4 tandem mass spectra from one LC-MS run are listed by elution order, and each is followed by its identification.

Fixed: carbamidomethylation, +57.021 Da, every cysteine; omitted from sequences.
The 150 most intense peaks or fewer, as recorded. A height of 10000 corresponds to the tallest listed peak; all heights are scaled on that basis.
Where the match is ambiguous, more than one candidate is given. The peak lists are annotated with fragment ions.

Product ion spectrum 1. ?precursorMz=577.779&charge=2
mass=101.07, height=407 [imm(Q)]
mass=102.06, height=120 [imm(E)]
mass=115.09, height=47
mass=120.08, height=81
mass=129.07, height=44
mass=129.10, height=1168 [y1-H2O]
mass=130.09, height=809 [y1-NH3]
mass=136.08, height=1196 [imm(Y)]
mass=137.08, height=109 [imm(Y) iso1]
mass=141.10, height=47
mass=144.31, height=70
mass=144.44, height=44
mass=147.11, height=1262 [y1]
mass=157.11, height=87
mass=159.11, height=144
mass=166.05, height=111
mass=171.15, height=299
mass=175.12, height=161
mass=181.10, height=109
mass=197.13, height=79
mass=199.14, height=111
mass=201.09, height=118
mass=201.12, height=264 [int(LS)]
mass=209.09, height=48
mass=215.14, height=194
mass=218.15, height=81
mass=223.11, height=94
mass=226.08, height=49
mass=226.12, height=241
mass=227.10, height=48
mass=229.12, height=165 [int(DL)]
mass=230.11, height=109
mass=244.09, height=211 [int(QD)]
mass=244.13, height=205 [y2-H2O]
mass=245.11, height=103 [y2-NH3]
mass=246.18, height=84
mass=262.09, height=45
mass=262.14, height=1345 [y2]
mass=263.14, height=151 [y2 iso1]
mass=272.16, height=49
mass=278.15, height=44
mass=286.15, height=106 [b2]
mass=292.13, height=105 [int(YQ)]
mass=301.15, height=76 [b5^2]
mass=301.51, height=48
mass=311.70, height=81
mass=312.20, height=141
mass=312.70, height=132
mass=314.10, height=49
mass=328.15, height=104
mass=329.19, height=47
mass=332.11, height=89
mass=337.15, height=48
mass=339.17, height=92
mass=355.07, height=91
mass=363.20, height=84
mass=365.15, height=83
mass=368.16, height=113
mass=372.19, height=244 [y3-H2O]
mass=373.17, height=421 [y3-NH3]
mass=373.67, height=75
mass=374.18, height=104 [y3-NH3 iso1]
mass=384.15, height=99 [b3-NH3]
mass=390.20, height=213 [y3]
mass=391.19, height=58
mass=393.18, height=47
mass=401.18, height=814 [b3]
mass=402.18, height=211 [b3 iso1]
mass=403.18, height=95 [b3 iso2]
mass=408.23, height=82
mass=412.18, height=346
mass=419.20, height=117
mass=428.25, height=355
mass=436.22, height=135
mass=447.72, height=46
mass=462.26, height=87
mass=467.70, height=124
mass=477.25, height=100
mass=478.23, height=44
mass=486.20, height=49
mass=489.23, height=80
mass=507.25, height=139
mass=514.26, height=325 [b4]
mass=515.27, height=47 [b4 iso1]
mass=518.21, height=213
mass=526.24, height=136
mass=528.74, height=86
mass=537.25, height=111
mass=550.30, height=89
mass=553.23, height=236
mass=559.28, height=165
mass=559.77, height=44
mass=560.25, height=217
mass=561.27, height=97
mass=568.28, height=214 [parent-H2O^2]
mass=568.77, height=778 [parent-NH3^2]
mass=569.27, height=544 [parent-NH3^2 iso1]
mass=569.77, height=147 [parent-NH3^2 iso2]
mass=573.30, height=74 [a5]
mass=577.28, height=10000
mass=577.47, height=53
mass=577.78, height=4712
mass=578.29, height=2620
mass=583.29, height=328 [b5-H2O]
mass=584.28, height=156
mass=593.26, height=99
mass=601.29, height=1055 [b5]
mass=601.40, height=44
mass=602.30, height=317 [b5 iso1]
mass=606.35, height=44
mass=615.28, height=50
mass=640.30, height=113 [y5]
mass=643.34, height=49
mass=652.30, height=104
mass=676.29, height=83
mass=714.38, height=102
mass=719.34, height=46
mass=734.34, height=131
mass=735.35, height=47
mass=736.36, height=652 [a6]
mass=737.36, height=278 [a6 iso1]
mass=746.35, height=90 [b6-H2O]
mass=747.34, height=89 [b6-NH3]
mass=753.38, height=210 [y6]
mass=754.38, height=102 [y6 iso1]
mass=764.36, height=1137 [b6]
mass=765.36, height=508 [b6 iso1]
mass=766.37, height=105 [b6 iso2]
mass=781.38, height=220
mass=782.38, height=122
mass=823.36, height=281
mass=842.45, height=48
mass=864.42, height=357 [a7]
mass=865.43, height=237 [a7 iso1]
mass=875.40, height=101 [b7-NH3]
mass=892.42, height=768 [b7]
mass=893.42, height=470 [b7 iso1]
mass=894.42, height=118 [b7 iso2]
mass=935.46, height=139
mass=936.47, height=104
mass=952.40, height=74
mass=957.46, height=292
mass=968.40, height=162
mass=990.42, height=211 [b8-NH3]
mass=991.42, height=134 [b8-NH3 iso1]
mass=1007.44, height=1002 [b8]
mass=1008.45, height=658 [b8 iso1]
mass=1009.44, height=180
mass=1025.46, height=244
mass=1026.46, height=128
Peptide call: REDLSYQDK isolated at M+1
Assignment confidence: secure

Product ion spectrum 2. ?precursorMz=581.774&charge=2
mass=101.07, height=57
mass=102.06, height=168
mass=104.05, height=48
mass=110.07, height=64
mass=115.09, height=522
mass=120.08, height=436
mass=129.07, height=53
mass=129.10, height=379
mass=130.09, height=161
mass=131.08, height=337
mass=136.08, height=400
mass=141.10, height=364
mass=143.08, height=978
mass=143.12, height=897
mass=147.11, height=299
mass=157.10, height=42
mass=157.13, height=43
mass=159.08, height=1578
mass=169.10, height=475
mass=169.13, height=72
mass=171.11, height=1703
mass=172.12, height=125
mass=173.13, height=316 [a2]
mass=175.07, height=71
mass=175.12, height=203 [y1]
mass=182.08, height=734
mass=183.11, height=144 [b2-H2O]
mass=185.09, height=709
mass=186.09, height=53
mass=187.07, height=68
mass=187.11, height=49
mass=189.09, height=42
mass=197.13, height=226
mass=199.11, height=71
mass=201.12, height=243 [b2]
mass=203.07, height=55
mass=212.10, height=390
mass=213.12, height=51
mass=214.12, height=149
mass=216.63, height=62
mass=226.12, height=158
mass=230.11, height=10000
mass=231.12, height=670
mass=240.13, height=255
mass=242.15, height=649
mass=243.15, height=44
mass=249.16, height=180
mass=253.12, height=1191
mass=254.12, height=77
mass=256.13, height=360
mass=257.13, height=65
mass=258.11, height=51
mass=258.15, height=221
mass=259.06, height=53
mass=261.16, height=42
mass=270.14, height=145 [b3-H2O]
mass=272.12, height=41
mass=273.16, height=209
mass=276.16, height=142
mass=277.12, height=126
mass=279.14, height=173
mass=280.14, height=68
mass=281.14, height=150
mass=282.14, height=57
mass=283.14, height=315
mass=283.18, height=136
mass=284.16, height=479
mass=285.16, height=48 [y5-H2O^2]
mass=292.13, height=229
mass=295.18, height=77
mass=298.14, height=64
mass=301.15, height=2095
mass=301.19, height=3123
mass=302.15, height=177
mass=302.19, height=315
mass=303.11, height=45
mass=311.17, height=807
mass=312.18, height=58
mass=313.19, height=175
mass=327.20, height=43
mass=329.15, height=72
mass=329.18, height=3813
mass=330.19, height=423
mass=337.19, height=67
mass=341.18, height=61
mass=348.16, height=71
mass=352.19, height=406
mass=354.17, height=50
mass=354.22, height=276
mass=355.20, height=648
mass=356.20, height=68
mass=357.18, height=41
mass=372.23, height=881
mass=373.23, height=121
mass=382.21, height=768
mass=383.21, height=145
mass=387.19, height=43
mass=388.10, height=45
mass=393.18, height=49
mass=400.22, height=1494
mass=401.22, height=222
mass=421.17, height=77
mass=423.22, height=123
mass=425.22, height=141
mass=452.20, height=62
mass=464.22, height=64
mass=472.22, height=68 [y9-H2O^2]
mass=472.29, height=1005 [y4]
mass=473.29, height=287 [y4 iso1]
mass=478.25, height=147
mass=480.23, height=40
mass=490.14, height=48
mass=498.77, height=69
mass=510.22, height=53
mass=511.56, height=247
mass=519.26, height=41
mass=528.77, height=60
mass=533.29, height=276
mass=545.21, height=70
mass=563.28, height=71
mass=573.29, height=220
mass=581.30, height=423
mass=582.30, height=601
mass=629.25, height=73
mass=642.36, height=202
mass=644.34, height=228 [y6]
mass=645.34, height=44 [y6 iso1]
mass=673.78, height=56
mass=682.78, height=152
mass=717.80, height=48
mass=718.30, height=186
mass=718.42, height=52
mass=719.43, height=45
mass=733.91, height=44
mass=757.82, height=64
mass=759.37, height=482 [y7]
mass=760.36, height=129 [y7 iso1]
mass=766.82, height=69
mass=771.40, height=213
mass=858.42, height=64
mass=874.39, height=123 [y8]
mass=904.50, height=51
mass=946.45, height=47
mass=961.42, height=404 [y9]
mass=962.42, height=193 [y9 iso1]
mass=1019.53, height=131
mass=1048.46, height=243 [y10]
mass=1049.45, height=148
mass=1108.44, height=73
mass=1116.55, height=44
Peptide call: LSSDDGDPSIR isolated at M+1
Assignment confidence: probable

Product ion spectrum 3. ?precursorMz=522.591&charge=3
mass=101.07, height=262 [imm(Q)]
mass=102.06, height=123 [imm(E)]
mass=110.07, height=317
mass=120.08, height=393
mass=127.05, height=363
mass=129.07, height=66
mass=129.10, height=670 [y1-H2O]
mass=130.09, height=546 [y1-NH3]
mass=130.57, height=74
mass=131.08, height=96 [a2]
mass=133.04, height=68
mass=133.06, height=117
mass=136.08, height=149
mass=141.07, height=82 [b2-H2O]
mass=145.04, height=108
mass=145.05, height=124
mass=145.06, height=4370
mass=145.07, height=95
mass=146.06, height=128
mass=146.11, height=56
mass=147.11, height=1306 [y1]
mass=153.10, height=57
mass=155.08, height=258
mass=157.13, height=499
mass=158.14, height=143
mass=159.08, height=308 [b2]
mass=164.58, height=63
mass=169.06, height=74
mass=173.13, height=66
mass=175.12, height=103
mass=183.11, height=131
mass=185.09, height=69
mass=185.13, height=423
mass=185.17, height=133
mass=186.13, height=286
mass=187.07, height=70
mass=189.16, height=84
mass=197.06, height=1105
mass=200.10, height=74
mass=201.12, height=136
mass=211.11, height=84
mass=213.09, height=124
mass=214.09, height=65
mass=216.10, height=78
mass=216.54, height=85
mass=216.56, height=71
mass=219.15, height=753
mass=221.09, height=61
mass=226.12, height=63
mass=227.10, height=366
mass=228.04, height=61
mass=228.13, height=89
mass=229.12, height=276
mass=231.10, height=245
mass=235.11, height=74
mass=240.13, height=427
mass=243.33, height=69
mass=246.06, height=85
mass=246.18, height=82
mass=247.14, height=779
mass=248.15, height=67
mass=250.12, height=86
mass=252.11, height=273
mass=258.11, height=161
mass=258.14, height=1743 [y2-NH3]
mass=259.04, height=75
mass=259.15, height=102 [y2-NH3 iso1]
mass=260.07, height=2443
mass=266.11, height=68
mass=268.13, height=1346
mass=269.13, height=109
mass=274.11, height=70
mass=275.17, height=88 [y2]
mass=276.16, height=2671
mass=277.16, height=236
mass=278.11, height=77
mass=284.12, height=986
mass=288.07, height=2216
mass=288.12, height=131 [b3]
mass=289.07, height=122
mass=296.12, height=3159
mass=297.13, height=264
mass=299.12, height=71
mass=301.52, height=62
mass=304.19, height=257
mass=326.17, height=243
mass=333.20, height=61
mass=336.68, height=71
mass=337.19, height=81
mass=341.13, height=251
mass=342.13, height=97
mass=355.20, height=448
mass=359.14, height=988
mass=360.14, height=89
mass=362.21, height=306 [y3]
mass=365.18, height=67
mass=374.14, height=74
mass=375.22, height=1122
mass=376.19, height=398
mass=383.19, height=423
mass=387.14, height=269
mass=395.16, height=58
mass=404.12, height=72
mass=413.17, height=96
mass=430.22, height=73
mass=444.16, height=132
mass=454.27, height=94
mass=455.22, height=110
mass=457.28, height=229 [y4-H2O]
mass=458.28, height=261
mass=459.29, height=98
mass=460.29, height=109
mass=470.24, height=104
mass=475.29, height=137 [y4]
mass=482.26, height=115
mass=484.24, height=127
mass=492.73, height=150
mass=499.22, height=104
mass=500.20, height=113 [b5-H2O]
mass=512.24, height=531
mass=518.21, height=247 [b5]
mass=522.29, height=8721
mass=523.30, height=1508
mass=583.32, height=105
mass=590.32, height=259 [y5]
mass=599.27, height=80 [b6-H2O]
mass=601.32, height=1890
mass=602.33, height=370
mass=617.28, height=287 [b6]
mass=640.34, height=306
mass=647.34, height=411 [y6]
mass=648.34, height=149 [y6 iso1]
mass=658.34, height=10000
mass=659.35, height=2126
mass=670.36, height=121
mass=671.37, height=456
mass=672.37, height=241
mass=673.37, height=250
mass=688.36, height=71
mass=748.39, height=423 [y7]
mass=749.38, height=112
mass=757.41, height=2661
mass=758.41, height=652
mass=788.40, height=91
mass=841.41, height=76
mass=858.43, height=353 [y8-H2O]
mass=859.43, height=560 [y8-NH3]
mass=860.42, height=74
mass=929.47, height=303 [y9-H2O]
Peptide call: TGETEVAQTGDISQK isolated at M+2
Assignment confidence: probable

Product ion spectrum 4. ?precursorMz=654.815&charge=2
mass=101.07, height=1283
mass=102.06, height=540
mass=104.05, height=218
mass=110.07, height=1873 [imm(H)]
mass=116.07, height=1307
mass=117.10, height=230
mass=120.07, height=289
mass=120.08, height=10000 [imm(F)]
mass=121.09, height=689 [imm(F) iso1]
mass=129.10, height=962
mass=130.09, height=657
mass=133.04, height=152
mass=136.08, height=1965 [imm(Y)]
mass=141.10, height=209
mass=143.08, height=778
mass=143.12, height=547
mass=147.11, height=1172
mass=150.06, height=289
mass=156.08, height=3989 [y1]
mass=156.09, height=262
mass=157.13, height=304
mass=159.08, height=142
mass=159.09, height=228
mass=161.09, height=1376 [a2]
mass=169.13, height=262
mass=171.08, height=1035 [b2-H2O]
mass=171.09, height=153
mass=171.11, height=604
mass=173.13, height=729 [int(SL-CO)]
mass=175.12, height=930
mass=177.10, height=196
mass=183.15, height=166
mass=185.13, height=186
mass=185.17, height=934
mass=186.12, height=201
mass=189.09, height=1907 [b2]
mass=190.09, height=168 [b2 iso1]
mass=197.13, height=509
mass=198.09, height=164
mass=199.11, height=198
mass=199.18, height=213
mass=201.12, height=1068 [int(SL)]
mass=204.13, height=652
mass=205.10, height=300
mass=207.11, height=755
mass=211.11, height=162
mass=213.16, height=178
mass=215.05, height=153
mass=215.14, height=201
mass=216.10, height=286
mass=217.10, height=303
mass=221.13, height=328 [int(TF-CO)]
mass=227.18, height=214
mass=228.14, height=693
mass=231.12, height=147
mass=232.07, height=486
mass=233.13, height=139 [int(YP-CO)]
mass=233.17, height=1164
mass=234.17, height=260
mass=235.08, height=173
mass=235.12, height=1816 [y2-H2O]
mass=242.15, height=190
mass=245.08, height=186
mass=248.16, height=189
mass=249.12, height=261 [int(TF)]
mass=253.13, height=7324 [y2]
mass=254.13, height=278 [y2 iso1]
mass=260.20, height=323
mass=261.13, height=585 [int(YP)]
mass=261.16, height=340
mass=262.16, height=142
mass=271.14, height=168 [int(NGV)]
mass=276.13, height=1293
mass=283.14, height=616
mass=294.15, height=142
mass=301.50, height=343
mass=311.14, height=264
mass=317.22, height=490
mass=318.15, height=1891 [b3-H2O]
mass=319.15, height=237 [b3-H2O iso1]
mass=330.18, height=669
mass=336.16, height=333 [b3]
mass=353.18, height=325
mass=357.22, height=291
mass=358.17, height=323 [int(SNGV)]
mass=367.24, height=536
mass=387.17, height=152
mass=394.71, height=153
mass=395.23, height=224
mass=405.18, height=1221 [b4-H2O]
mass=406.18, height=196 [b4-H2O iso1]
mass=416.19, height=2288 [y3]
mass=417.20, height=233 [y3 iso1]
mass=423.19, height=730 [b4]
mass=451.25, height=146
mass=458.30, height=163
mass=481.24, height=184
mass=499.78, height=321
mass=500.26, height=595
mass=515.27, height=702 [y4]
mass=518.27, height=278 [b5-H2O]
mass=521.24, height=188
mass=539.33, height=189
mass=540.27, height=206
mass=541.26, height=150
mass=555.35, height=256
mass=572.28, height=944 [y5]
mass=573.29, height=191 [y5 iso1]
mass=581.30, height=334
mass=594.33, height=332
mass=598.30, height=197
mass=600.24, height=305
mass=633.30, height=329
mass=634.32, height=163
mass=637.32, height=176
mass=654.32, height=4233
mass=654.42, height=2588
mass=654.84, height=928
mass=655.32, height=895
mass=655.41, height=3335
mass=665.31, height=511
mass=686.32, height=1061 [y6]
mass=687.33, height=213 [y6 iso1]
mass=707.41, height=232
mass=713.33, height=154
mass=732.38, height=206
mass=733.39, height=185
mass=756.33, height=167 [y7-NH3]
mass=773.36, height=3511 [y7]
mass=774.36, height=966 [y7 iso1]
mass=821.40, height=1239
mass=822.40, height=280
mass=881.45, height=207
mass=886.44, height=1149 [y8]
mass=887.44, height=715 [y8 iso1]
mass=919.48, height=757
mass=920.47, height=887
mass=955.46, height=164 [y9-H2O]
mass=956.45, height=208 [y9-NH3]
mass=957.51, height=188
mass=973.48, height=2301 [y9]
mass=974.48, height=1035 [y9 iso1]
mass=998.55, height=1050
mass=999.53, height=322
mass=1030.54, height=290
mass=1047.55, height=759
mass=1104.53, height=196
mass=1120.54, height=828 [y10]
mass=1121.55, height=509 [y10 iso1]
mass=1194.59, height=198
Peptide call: STFSLSNGVYPH
Assignment confidence: secure

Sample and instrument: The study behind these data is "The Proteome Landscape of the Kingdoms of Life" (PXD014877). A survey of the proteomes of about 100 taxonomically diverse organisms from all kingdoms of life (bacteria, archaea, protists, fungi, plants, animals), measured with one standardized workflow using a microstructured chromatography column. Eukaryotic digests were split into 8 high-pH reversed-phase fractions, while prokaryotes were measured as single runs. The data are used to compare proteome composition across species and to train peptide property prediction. Sample details: organism: Gallus gallus; fraction: high-pH fraction 7. Proteolytic enzyme: trypsin. Recorded with HCD fragmentation (instrument: Q Exactive).